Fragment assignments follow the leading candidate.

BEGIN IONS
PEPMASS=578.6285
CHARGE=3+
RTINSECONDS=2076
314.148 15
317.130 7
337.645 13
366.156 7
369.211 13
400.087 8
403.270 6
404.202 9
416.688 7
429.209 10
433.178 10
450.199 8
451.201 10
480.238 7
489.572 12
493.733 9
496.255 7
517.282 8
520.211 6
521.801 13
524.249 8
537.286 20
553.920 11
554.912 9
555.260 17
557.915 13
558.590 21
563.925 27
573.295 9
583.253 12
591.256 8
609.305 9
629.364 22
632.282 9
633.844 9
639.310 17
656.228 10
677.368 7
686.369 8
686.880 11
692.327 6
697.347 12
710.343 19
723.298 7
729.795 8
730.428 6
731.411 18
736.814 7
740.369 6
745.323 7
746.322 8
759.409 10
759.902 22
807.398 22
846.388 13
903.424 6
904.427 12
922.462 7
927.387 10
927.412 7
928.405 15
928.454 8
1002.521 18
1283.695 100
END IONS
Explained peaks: 403.27 -> y4+; 629.36 -> y6+ +PE; 1002.52 -> y10+; 537.29 -> y11++ +A; 1283.70 -> y13+ +PL; 759.41 -> y15++ +FS; 633.84 -> y13-NH3++; 677.37 -> y14-NH3++; 433.18 -> b4-H2O+
Best hit: SEFSPLASNATPEGKAK
P(correct): 0.90
Modified residues: none
Elemental formula: C75H120N20O27
Monoisotopic mass: 1732.8632 Da
Error: +0.3 ppm

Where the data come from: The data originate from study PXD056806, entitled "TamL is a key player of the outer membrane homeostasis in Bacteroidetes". The sample was obtained from Flavobacterium johnsoniae. Sample conditions: medium: CYE medium. Proteolytic enzyme: trypsin. Spectrometer: timsTOF Pro.